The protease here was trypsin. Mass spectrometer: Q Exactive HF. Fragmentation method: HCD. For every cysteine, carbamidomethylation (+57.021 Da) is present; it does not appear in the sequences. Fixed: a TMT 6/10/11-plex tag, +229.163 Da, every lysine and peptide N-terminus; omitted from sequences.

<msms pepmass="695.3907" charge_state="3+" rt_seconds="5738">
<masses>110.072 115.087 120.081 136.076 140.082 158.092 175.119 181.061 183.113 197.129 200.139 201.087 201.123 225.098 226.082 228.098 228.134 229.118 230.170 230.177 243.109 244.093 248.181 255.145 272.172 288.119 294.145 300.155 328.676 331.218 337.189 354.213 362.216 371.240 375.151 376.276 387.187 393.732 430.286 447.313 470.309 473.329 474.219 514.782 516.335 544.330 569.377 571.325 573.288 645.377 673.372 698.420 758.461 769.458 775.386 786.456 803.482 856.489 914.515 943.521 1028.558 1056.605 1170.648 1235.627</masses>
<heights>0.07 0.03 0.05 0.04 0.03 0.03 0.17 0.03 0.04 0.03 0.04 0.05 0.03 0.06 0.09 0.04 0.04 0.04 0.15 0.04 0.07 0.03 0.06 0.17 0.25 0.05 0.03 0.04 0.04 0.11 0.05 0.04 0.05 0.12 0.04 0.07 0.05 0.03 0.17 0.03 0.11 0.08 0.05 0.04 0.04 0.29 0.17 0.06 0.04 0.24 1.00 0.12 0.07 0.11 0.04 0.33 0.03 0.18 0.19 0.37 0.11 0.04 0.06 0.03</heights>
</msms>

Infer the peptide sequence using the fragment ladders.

At charge 3+, a precursor m/z of 695.3907 gives a neutral mass of 2083.150 Da.

y series, reading in from the C-terminus, initial value water plus a proton (19.018):
y1 175.119: +156.101 = R
y2 272.172: +97.053 = P
y3 371.240: +99.068 = V
y4 470.309: +99.069 = V
y5 569.377: +99.068 = V
y6 698.420: +129.043 = E
y7 769.458: +71.038 = A
y8 856.489: +87.031 = S
y9 943.521: +87.032 = S
y10 1056.605: +113.084 = L/I
y11 1170.648: +114.043 = N
The whole peptide (MH+) lies 913.51 above the last y ion, matching an unresolved gap

b-ion ladder, read starting at the N-terminus, from a single proton (1.007):
b1 331.218: +330.211 = T with the terminal +229.16
b2 430.286: +99.068 = V
b3 544.330: +114.044 = N
b4 673.372: +129.042 = E
b5 786.456: +113.084 = L/I
b6 914.515: +128.059 = Q
b7 1028.558: +114.043 = N

The matched sequence, TVNELQNLSSAEVVVPR, has a theoretical mass of 2083.148 Da. The steps do not tell L from I, so the letters chosen there are not shown by the ladders.

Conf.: high, 99%
Peaks accounted for: y(1) at 175.119 | y(2) at 272.172 | y(3) at 371.240 | y(4) at 470.309 | y(5) at 569.377 | y(6) at 698.420 | y(7) at 769.458 | y(8) at 856.489 | y(9) at 943.521 | y(10) at 1056.605 | y(11) at 1170.648 | b(1) at 331.218 | b(2) at 430.286 | b(3) at 544.330 | b(4) at 673.372 | b(5) at 786.456 | b(6) at 914.515 | b(7) at 1028.558 | y(1)-NH3 at 158.092 | y(2)-NH3 at 255.145 | y(3)-NH3 at 354.213 | a(3) at 516.335 | a(4) at 645.377 | a(5) at 758.461 | LS-H2O internal at 183.113 | VP internal at 197.129 | NL-CO internal at 200.139 | AE internal at 201.087 | LS internal at 201.123 | NE-H2O internal at 226.082 | NL internal at 228.134 | EV internal at 229.118 | QN internal at 243.109 | NE internal at 244.093 | SAE internal at 288.119 | AEV internal at 300.155 | SSAE internal at 375.151 | SAEV internal at 387.187 | tag ion at 230.170